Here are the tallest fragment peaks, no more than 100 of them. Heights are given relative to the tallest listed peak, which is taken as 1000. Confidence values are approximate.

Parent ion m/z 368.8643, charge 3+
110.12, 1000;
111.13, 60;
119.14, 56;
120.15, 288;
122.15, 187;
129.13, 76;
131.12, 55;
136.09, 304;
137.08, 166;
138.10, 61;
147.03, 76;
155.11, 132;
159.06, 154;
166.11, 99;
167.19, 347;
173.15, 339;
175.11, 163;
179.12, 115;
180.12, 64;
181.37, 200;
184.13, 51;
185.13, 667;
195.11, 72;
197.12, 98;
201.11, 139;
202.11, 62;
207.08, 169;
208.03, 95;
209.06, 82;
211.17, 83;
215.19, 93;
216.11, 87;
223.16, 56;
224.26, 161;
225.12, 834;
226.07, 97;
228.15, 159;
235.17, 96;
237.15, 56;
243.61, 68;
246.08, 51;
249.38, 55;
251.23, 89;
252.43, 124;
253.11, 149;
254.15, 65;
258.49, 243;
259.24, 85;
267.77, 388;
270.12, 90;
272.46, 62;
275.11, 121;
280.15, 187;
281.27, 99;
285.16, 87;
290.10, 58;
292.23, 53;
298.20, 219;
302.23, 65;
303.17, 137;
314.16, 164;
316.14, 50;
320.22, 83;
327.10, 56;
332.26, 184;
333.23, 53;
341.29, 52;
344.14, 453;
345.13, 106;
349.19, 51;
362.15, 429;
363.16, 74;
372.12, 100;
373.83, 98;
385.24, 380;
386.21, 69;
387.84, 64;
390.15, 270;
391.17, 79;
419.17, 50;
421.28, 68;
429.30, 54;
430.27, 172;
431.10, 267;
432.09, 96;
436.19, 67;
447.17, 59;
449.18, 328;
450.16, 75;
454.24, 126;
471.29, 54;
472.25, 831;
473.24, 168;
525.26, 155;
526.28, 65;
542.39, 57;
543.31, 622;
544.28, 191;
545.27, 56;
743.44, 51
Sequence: SHHSLASSLR[Label:13C(6)15N(4)]
Est. probability: 99%
Not ruled out: none in contention
Calculated monoisotopic mass: 1103.5711 Da
Precursor error: -0.0 ppm
Matched intensity: 45%
Bond coverage: 8 of 9
Organism: Homo sapiens
Precursor neutral mass: 1103.571 Da
Residues whose order the peaks leave open: S1-H2
Marked peaks:
y1	185.13
y2	298.20
y3	385.24
y4	472.25
y5	543.31
y7	743.44
y7^2	372.12
b2	225.12
b3	362.15
b4	449.18
y1-H2O	167.19
y2-H2O	280.15
y4-H2O	454.24
b2-H2O	207.08
b3-H2O	344.14
a2	197.12
imm H	110.12
b3+i	363.16
y3+i	386.21
b4+i	450.16
y4+i	473.24

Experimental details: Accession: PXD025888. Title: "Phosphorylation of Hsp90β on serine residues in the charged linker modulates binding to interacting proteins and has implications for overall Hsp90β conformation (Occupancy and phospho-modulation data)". This one is from Homo sapiens. Acquired on Orbitrap Fusion. Low-resolution MS/MS; allow 0.5 m/z on fragment masses.